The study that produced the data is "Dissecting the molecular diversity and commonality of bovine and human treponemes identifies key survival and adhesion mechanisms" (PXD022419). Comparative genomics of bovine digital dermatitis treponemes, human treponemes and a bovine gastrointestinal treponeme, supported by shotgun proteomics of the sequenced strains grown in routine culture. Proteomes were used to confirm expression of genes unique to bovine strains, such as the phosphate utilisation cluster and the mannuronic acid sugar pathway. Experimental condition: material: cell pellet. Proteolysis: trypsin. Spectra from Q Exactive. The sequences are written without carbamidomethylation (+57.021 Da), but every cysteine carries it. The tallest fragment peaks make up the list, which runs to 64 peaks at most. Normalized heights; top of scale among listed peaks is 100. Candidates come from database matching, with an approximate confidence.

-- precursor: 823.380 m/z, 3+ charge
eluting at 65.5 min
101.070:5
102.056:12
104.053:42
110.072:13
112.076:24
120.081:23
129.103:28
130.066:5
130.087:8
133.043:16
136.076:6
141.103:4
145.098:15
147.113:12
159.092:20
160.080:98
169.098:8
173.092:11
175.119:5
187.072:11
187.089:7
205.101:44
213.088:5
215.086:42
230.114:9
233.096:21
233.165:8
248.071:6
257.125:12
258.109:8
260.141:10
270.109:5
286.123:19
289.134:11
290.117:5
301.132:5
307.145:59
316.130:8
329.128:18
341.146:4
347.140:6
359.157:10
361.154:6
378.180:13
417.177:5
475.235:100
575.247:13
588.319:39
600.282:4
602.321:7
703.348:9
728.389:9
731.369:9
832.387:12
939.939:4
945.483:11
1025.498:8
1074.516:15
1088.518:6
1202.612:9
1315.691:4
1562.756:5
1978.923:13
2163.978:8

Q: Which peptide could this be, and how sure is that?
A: MTAGETWESCIKEIEDLPACK
ID confidence: 99%

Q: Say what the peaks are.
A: 102.056 imm E; 104.053 imm M; 129.103 y1-H2O+; 130.087 y1-NH3+; 133.043 imm C(cam); 141.103 int(PA-CO); 145.098 int(TA-CO); 147.113 y1+; 159.092 imm W; 169.098 int(PA); 173.092 int(TA); 187.072 int(GE); 205.101 a2+; 215.086 b2-H2O+; 230.114 int(TAG); 233.096 b2+; 248.071 int(SC); 258.109 int(AGE); 286.123 b3-H2O+; 289.134 y2-H2O+; 290.117 y2-NH3+; 307.145 y2+; 316.130 int(WE); 329.128 int(PAC); 359.157 int(TAGE); 361.154 b4+; 378.180 y3+; 417.177 int(ETW); 475.235 y4+; 588.319 y5+; 703.348 y6+; 832.387 y7+; 945.483 y8+; 1074.516 y9+; 1202.612 y10+; 1315.691 y11+; 1562.756 y13+; 1978.923 y16+

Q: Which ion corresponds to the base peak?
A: The ion y4+ accounts for m/z 475.235: the last 4 residues (PACK), charge 1+.

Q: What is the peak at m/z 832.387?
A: The peak at m/z 832.387 comes from y7+, that is, the last 7 residues (EDLPACK), charge 1+.